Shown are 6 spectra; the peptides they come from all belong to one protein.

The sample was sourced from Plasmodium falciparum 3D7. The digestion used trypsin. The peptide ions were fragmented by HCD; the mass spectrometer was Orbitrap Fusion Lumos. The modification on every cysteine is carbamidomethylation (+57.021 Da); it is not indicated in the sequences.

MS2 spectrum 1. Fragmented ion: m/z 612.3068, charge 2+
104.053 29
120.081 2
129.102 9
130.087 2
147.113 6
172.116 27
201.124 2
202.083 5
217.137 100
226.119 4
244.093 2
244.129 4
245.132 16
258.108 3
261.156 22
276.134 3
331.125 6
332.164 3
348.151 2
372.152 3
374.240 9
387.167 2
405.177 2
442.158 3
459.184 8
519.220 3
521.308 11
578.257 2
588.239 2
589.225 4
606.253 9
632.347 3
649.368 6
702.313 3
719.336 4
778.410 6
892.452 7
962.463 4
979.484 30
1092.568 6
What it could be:
#1 MLSNEQFINK: high, 99%
Peak assignments: 217.137: a2; 979.484: y8; 104.053: M immonium; 261.156: y2; 245.132: b2; 521.308: y4; 374.240: y3; 129.102: y1-H2O; 459.184: internal-SNEQ; 892.452: y7; 147.113: y1; 778.410: y6; 649.368: y5; 331.125: internal-SNE; 1092.568: y9; 202.083: internal-SN; 244.129: y2-NH3; 962.463: y8-NH3; 372.152: internal-NEQ; 332.164: b3; 519.220: internal-NEQF; 258.108: internal-EQ; 276.134: internal-QF; 632.347: y5-NH3; 130.087: y1-NH3; 120.081: F immonium; 405.177: internal-EQF; 201.124: internal-LS; 387.167: internal-EQF-H2O; 244.093: internal-NE

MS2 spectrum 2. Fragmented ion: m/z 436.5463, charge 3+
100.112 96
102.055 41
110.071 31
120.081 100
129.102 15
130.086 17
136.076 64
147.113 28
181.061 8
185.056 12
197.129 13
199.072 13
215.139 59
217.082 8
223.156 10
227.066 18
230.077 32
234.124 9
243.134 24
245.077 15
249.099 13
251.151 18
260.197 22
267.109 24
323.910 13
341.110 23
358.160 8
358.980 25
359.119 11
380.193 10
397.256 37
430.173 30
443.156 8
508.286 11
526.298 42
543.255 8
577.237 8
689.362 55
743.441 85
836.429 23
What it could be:
#1 LEDNFYEHLK: high, 99%
Peak assignments: 120.081: F immonium; 136.076: Y immonium; 215.139: a2; 689.362: y5; 526.298: y4; 102.055: E immonium; 397.256: y3; 230.077: internal-DN; 110.071: H immonium; 430.173: internal-YEH; 147.113: y1; 243.134: b2; 267.109: internal-EH; 341.110: internal-EDN-H2O; 836.429: y6; 260.197: y2; 227.066: internal-ED-H2O; 251.151: internal-HL; 130.086: y1-NH3; 245.077: internal-ED; 129.102: y1-H2O; 249.099: internal-EH-H2O; 508.286: y4-H2O; 359.119: internal-EDN; 380.193: internal-EHL; 223.156: internal-HL-CO; 217.082: internal-ED-CO; 543.255: internal-YEHL; 577.237: internal-FYEH; 358.160: b3

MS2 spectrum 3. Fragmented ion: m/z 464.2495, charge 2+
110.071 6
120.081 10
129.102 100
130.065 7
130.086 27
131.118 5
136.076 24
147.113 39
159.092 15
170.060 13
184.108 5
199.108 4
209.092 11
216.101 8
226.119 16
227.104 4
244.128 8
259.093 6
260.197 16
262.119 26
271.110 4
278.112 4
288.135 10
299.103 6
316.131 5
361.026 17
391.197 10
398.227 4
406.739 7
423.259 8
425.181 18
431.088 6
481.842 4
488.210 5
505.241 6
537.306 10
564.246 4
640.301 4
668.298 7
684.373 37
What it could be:
#1 DKFNYIK: high, 99%
Peak assignments: 129.102: y1-H2O; 147.113: y1; 684.373: y5; 130.086: y1-NH3; 262.119: internal-FN; 136.076: Y immonium; 425.181: internal-FNY; 260.197: y2; 226.119: b2-H2O; 120.081: F immonium; 537.306: y4; 391.197: b3; 423.259: y3; 244.128: b2; 668.298: b5; 406.739: y6^2; 505.241: b4; 488.210: b4-NH3; 227.104: b2-NH3; 278.112: internal-NY; 398.227: y6-NH3^2

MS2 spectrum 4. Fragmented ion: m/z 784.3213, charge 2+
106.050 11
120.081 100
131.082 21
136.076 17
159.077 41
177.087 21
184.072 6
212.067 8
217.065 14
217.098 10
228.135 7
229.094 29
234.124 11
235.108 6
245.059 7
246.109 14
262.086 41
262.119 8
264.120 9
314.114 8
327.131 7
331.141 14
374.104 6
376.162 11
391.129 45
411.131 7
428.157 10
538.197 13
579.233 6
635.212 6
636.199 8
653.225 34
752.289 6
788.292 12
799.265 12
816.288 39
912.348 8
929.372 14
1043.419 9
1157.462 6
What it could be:
#1 M(+15.99)NEFDYINNFSAS: high, 99%
Peak assignments: 120.081: F immonium; 391.129: b3; 262.086: b2; 159.077: y2-H2O; 816.288: b6; 653.225: b5; 229.094: internal-NN; 177.087: y2; 136.076: Y immonium; 929.372: b7; 246.109: y3-H2O; 538.197: b4; 799.265: b6-NH3; 788.292: a6; 376.162: internal-NNF; 106.050: y1; 234.124: internal-NF-CO; 217.098: internal-FS-H2O; 1043.419: b8; 264.120: y3; 262.119: internal-NF; 636.199: b5-NH3; 912.348: b7-NH3; 327.131: b3-CH4SO; 245.059: b2-NH3; 228.135: internal-IN; 235.108: internal-FS; 635.212: b5-H2O; 374.104: b3-NH3; 752.289: b6-CH4SO; 1157.462: b9

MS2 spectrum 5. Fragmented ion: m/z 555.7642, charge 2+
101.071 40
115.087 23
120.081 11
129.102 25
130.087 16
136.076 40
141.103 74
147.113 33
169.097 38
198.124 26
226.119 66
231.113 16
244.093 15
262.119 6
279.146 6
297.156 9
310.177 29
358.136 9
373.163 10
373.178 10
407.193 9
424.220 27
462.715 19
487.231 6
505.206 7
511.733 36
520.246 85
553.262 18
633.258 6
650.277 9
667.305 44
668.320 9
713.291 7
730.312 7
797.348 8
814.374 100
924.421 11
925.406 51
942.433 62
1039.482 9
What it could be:
#1 APQFNENYK: high, 99%
Peak assignments: 814.374: y6; 520.246: y8^2; 141.103: a2; 226.119: internal-PQ; 942.433: y7; 925.406: y7-NH3; 667.305: y5; 136.076: Y immonium; 101.071: Q immonium; 169.097: b2; 511.733: y8-NH3^2; 147.113: y1; 310.177: y2; 424.220: y3; 198.124: internal-PQ-CO; 129.102: y1-H2O; 462.715: y7-H2O^2; 553.262: y4; 130.087: y1-NH3; 244.093: internal-NE; 924.421: y7-H2O; 120.081: F immonium; 297.156: b3; 407.193: y3-NH3; 650.277: y5-NH3; 358.136: internal-NEN; 1039.482: y8; 797.348: y6-NH3; 505.206: internal-FNEN; 730.312: internal-PQFNEN; 487.231: internal-PQFN; 279.146: b3-H2O; 262.119: internal-FN

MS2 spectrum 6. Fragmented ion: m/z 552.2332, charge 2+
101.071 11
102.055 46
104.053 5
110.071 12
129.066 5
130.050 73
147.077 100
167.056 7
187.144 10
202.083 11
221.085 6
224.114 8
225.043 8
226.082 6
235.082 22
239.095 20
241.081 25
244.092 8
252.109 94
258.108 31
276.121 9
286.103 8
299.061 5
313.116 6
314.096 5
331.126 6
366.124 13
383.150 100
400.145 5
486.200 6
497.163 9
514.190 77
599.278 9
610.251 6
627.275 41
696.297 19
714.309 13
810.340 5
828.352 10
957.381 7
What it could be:
#1 NHMMLSNEQ: high, 99%
Peak assignments: 147.077: y1; 383.150: b3; 252.109: b2; 514.190: b4; 130.050: y1-NH3; 102.055: E immonium; 627.275: b5; 258.108: y2-H2O; 235.082: b2-NH3; 696.297: b6-H2O; 366.124: b3-NH3; 714.309: b6; 110.071: H immonium; 101.071: Q immonium; 202.083: internal-SN; 828.352: b7; 497.163: b4-NH3; 599.278: a5; 276.121: y2; 224.114: a2; 244.092: internal-NE; 313.116: internal-SNE-H2O; 331.126: internal-SNE; 610.251: b5-NH3; 226.082: internal-NE-H2O; 400.145: internal-HMM; 104.053: M immonium; 129.066: y1-H2O; 810.340: b7-H2O

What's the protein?
Merozoite surface protein MSA180 (PF3D7_1014100, Q8IJQ4).

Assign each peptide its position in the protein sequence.
MNEFDYINNFSAS (662-674), DKFNYIK (685-691), LEDNFYEHLK (730-739), NHMMLSNEQ (1221-1229), MLSNEQFINK (1224-1233), APQFNENYK (1356-1364).

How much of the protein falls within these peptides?
4% of the protein: 52 of 1455 residues.